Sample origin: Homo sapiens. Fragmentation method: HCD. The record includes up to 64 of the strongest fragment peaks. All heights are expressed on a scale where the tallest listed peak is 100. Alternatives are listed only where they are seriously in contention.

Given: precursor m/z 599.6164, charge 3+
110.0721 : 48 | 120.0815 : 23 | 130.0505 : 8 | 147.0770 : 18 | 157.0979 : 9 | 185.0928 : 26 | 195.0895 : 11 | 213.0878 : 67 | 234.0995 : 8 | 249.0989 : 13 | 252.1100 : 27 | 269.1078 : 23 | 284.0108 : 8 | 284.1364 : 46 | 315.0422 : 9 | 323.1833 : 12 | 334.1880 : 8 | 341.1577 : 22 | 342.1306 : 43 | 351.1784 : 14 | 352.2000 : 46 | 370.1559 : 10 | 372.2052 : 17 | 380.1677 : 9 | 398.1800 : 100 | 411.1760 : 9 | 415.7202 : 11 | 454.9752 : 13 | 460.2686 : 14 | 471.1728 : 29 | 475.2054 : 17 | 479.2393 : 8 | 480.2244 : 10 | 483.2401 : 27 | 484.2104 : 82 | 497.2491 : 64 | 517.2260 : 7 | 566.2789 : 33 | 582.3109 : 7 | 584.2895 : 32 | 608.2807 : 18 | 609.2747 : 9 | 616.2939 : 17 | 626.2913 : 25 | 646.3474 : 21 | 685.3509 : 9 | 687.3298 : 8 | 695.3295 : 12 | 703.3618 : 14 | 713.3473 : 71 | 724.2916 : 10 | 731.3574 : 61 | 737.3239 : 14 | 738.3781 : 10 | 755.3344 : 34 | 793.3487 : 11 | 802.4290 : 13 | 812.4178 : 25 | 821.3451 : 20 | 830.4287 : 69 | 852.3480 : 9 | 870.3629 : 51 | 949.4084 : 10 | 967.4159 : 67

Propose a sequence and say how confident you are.
TIHMTFVPDEEVGGHQ
ID confidence: 99%

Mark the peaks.
110.0721 [imm H], 120.0815 [imm F], 130.0505 [y1-NH3], 147.0770 [y1], 157.0979 [int. VG], 185.0928 [int. PD-CO], 195.0895 [int. GH], 213.0878 [int. PD], 252.1100 [int. GGH], 269.1078 [int. HM], 284.1364 [y2], 334.1880 [b3-H2O], 341.1577 [y3], 342.1306 [int. PDE], 351.1784 [int. VGGH], 352.2000 [b3], 370.1559 [int. HMT], 380.1677 [y4-H2O], 398.1800 [y4], 415.7202 [b7++], 471.1728 [int. PDEE], 475.2054 [y9-H2O++], 480.2244 [y5-NH3], 483.2401 [b4], 484.2104 [y9++], 497.2491 [y5], 517.2260 [int. HMTF], 566.2789 [b5-H2O], 584.2895 [b5], 608.2807 [y6-H2O], 626.2913 [y6], 703.3618 [a6], 713.3473 [b6-H2O], 731.3574 [b6], 737.3239 [y7-H2O], 755.3344 [y7], 802.4290 [a7], 812.4178 [b7-H2O], 830.4287 [b7], 852.3480 [y8-H2O], 870.3629 [y8], 949.4084 [y9-H2O], 967.4159 [y9]